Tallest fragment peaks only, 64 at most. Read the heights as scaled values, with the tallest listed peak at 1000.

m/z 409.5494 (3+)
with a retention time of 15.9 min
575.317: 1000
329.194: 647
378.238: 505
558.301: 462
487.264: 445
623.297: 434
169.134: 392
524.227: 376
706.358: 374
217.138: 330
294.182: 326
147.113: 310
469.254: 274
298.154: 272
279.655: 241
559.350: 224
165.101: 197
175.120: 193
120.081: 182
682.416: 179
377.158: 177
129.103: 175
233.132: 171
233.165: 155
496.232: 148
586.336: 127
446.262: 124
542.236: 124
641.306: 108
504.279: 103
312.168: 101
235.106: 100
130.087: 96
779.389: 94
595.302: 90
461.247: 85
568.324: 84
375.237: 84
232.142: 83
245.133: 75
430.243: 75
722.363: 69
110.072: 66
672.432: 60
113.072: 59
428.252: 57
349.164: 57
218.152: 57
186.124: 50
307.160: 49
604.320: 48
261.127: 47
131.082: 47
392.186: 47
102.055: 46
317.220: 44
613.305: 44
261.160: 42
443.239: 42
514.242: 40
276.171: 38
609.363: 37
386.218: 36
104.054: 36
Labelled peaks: a1 = 102.055; imm(H) = 110.072; imm(F) = 120.081; y3 2+ = 165.101; y1 = 175.120; y2 = 232.142; y3-NH3 = 312.168; y3 = 329.194; b4-H2O = 377.158; y4 = 430.243; y5-H2O = 469.254; y5 = 487.264; a5 = 514.242; b5-H2O = 524.227; b5 = 542.236; y6-H2O = 568.324; y6 = 586.336; b6-H2O = 623.297; b6 = 641.306; b7-H2O = 722.363; b8-H2O = 779.389
Sequence: EGAHFVVGTPGR (confidence 0.99)
Mods: none; Formula: C54H83N17O16; Intensity explained: 36%; Source protein: ATP-dependent RNA helicase, DEAD/DEAH box family (DVU_3088, Q726L8); Protein's organism: Nitratidesulfovibrio vulgaris; Measured neutral mass: 1225.626 Da; Stretches of unproven order: E1-F5
Likely also present: M(ox)LIEVAK (2+), giving y1 = 147.113; y2 = 218.152; b2 = 261.127; y3 = 317.220; y4 = 446.262; y5 = 559.350; y6 = 672.432

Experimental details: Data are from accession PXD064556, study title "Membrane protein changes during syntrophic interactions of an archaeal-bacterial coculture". The study covers Nitratidesulfovibrio vulgaris str. Hildenborough and Methanococcus maripaludis S2. The protease used was trypsin. Instrument and fragmentation method: Orbitrap Exploris 480, HCD.